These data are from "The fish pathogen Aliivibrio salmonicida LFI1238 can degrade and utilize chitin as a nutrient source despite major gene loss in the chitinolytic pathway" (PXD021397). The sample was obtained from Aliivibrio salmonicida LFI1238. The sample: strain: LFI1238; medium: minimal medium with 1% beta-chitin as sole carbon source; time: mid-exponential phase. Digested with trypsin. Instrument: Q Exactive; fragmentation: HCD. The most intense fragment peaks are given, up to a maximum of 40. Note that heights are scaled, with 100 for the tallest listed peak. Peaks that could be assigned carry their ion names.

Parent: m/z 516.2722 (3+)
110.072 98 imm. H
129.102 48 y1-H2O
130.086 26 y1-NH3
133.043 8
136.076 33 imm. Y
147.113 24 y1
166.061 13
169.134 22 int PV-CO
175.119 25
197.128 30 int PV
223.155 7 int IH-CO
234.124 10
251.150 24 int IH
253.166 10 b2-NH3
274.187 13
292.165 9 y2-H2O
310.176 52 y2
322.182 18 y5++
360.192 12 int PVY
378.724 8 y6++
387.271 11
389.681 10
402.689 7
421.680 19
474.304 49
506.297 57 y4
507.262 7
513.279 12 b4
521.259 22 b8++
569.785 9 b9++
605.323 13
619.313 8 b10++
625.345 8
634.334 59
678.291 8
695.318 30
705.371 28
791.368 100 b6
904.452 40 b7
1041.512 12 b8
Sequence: LRDQYDIHPVYK
Probability: 0.99
Also possible: none
Modified residues: none; Formula: C71H107N19O20; Error: +0.5 ppm; Share of listed intensity explained: 68%; Bonds covered: 7 of 11; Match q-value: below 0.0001; Taxon: Aliivibrio salmonicida; Residues whose order the peaks leave open: L1-Q4, Y5-D6
Another precursor seems to contribute: KAM[+15.9949]FSNM[+15.9949]AC[+57.0215]SLVR (3+, m/z 516.24): 175.119 y1 | 274.187 y2 | 387.271 y3 | 474.304 y4 | 634.334 y5 | 695.318 b6 | 705.371 y6